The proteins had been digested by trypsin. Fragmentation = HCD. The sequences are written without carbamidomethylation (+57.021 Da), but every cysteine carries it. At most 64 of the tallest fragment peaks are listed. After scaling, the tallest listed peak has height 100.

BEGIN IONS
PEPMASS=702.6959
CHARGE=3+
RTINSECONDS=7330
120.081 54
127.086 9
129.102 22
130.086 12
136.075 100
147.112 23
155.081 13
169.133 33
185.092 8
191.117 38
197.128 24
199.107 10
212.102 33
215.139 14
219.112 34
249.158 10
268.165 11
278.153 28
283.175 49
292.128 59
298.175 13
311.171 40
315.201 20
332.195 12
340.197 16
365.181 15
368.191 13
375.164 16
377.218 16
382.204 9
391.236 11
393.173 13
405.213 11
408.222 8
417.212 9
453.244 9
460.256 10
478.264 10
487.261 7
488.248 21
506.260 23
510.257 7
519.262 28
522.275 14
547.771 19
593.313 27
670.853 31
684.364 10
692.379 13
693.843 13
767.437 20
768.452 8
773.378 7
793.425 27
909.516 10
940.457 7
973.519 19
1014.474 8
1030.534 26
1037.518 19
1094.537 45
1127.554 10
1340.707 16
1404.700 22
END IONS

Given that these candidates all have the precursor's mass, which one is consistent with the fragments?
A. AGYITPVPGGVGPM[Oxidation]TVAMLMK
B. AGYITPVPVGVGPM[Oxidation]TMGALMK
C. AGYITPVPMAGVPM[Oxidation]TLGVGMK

Option: A; peptide: AGYITPVPGGVGPM[Oxidation]TVAMLMK. The b and y ion matches total 16 for A, 7 for B and 6 for C.

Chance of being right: 0.99
Annotation:
int. PG-CO 127.086
y(1)-H2O 129.102
y(1)-NH3 130.086
immonium Y 136.075
y(1) 147.112
int. PG 155.081
int. PV-CO 169.133
int. PV 197.128
int. TP 199.107
int. PGG 212.102
int. IT 215.139
y(2) 278.153
b(3) 292.128
int. TPV 298.175
int. VPGG 311.171
int. PGGVG 368.191
a(4) 377.218
y(3) 391.236
b(4) 405.213
int. PVPGG 408.222
a(5) 478.264
y(9)-CH4SO^2+ 487.261
b(5)-H2O 488.248
b(5) 506.260
y(9)-H2O^2+ 510.257
y(9)^2+ 519.262
y(4) 522.275
y(10)^2+ 547.771
y(5) 593.313
b(7)-H2O 684.364
y(6) 692.379
y(14)-H2O^2+ 693.843
y(7) 793.425
y(8) 940.457
y(9)-CH4SO 973.519
y(10)-CH4SO 1030.534
y(9) 1037.518
y(10) 1094.537
y(14)-CH4SO 1340.707
y(14) 1404.700